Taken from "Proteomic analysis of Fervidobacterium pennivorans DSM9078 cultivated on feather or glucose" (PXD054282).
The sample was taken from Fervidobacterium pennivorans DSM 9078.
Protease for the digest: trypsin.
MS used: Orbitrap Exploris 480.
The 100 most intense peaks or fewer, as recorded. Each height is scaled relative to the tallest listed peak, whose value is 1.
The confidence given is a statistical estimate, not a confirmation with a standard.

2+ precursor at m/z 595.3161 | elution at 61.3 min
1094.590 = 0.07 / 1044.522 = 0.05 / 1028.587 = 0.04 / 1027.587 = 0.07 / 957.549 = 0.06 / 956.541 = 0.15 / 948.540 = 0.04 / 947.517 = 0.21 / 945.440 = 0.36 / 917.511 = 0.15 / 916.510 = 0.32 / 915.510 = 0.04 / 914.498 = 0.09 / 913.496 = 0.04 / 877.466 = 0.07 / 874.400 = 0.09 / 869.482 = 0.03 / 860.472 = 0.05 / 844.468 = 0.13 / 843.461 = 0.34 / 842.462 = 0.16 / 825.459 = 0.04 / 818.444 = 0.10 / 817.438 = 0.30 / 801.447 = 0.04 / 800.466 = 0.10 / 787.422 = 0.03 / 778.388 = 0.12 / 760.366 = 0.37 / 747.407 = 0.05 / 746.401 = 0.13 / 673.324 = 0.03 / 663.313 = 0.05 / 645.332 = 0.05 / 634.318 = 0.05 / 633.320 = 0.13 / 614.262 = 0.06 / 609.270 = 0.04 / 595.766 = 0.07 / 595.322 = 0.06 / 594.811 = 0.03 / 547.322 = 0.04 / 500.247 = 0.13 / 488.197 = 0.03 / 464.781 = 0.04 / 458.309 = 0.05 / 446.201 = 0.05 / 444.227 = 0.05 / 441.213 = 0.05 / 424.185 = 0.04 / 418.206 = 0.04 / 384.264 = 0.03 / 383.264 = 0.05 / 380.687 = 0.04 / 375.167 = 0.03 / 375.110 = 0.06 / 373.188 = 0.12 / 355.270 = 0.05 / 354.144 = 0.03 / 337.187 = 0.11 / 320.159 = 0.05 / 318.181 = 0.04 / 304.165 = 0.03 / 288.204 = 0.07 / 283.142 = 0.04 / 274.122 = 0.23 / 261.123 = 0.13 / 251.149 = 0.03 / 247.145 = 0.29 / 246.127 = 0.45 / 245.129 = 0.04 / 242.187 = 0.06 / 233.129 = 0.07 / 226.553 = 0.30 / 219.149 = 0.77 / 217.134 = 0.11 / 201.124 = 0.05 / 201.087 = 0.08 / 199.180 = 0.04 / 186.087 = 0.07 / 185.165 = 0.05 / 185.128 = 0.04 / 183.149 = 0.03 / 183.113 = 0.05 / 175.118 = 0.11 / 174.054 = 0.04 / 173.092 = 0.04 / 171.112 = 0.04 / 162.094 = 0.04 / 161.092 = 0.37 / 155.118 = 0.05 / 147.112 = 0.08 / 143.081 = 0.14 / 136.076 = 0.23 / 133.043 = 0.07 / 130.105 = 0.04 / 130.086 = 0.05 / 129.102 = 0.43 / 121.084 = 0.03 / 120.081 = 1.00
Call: C(cam)LVAISEEIR - 50% / C(cam)LVALSEEIR - 50%
The I/L forms fit the peaks equally well.
Observed mass: 1188.618 Da
Identified fragments, assuming the first: 133.04 is a1 | 175.12 is y1 | 246.13 is a2 | 274.12 is b2 | 288.20 is y2 | 373.19 is b3 | 444.23 is b4 | 633.32 is y5 | 746.40 is y6 | 747.41 is y6 isotope | 817.44 is y7 | 818.44 is y7 isotope | 916.51 is y8 | 917.51 is y8 isotope